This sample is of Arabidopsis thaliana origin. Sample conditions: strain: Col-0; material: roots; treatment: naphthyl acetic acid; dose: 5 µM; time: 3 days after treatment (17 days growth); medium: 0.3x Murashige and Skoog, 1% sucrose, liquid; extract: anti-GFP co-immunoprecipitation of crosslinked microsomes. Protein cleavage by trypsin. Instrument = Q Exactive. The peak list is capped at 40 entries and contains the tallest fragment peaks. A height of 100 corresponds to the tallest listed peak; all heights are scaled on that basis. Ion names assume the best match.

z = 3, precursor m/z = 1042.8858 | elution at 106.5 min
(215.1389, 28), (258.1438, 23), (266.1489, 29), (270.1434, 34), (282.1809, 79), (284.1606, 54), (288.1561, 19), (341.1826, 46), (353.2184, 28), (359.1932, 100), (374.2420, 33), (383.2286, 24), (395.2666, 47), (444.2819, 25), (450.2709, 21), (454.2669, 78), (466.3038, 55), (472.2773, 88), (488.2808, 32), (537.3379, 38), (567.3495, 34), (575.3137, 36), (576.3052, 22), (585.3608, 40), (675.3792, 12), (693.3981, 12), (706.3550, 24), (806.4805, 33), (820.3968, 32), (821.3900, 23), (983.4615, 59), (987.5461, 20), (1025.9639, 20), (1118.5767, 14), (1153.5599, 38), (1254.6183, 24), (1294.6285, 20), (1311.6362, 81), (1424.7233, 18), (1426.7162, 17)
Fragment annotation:
359.1932 internal-TSVA
472.2773 b5
1311.6362 y13
282.1809 internal-AIP
454.2669 b5-H2O
983.4615 y9
466.3038 internal-PIALA
284.1606 b3-H2O
395.2666 internal-AIPI
585.3608 b6
1153.5599 y11
537.3379 internal-PIALAA
575.3137 y6
270.1434 internal-TSV-H2O
567.3495 b6-H2O
374.2420 y4
488.2808 y5
820.3968 y8
215.1389 b2
444.2819 a5
383.2286 b4-H2O
706.3550 y7
1254.6183 y12
258.1438 internal-SVA
288.1561 internal-TSV
1424.7233 y14
Sequence: ITSVAIPIALAASSLYMIGTGIYNMSNGIGK
Estimated probability: 90%
Modifications: none | Elemental formula: C140H232N34O42S2 | Error: -4.8 ppm | Matched intensity: 78% | Measured neutral mass: 3125.636 Da | Residues whose order the peaks leave open: I1-T2, S3-A5, P7-M17, G21-I22, G28-K31